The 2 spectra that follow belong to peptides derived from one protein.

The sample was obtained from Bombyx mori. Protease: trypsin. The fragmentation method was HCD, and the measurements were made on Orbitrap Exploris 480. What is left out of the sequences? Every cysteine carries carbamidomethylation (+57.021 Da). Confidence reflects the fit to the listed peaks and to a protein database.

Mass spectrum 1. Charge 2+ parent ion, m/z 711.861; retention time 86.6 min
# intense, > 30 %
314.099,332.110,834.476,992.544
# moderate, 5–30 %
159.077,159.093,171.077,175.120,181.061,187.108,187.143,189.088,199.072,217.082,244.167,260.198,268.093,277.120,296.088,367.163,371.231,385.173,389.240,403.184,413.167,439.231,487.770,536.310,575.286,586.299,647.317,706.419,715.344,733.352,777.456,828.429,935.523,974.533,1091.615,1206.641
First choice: ESDVGTGAGLFEIK - very strong, 99%
Identified fragments:
159.077	internal GT
189.088	a2
199.072	b2-H2O
217.082	b2
260.198	y2
277.120	internal FE
314.099	b3-H2O
332.110	b3
371.231	y3-H2O
389.240	y3
413.167	b4-H2O
487.770	y10-H2O++
536.310	y4
706.419	y6
777.456	y7
834.476	y8
935.523	y9
974.533	y10-H2O
992.544	y10
1091.615	y11
1206.641	y12

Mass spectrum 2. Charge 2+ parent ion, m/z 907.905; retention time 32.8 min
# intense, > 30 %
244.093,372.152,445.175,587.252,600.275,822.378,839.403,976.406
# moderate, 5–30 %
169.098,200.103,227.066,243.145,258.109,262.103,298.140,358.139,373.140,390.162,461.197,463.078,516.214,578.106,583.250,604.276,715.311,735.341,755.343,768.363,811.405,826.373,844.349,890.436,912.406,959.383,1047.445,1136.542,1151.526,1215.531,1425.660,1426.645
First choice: NKNNEPAAPAEM(ox)AAQEN - very strong, 99%
Identified fragments:
169.098	internal PA
200.103	internal AQ
243.145	b2
244.093	y2-H2O
258.109	internal QE
262.103	y2
298.140	internal EPA
372.152	y3-H2O
373.140	y3-NH3
390.162	y3
445.175	internal PAEM(ox)
461.197	y4
516.214	internal PAEM(ox)A
583.250	b5-NH3
587.252	internal PAEM(ox)AA
600.275	b5
768.363	b7
811.405	a8
822.378	b8-NH3
839.403	b8
912.406	y9-CH4SO
959.383	y9-NH3
976.406	y9
1047.445	y10
1136.542	b11
1215.531	y12

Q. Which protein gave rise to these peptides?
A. T-complex protein 1 subunit gamma (101744569, A0A8R1WM51).

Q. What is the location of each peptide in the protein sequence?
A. ESDVGTGAGLFEIK (341-354), NKNNEPAAPAEMAAQEN (524-540).

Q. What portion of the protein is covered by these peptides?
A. The covered part amounts to 31 of 540 residues (6%).